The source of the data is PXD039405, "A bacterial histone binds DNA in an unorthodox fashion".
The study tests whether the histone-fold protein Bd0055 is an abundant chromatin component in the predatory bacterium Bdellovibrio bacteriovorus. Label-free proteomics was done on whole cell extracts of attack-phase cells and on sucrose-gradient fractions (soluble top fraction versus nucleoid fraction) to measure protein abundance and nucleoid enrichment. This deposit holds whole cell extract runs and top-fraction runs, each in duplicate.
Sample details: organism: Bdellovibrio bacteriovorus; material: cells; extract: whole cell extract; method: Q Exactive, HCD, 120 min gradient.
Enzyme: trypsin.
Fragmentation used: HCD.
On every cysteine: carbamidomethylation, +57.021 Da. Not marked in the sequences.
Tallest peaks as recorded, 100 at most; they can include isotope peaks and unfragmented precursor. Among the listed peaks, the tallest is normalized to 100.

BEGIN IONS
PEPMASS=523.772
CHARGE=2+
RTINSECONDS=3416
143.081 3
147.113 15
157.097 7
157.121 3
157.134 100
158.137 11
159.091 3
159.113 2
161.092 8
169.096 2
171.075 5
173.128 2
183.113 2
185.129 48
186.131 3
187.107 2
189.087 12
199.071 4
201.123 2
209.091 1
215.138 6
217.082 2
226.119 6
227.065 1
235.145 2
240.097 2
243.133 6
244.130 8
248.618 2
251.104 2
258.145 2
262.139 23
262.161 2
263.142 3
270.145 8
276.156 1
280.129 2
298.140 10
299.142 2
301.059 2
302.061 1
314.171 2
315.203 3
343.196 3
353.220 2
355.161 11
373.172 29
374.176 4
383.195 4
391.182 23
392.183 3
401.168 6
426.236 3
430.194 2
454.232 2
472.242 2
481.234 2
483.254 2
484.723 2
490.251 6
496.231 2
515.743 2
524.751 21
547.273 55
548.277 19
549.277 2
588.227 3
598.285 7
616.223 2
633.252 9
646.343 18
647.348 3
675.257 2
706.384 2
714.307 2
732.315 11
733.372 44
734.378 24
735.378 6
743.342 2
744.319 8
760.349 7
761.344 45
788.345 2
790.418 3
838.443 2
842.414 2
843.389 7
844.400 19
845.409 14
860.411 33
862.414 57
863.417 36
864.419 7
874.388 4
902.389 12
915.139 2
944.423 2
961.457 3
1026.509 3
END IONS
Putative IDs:
  ALESVGVEDK	0.99
Molecular formula: C44H75N11O18 | Calculated monoisotopic mass: 1045.5292 Da | Explained intensity: 68% | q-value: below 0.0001 | Organism: Bdellovibrio bacteriovorus
Matched peaks: y1 = 147.11, y2 = 262.14, y3 = 391.18, y4 = 490.25, y5 = 547.27, y6 = 646.34, y7 = 733.37, y8 = 862.41, b2 = 185.13, b3 = 314.17, y2-H2O = 244.13, y3-H2O = 373.17, y4-H2O = 472.24, y8-H2O = 844.40, b4-H2O = 383.20, a2 = 157.13, internal-VG = 157.10, internal-SV-CO = 159.11, internal-SV-H2O = 169.10, internal-SV = 187.11, internal-ES-CO = 189.09, internal-ES-H2O = 199.07, internal-LE-CO = 215.14, internal-ES = 217.08, internal-LE = 243.13, internal-SVGV = 343.20, internal-GVED = 401.17, a2 M+1 = 158.14, b2 M+1 = 186.13, y2 M+1 = 263.14, y3-H2O M+1 = 374.18, y3 M+1 = 392.18, y5 M+1 = 548.28, y5 M+2 = 549.28, y6 M+1 = 647.35, y7 M+1 = 734.38, y7 M+2 = 735.38, y8-H2O M+1 = 845.41, y8 M+1 = 863.42, y8 M+2 = 864.42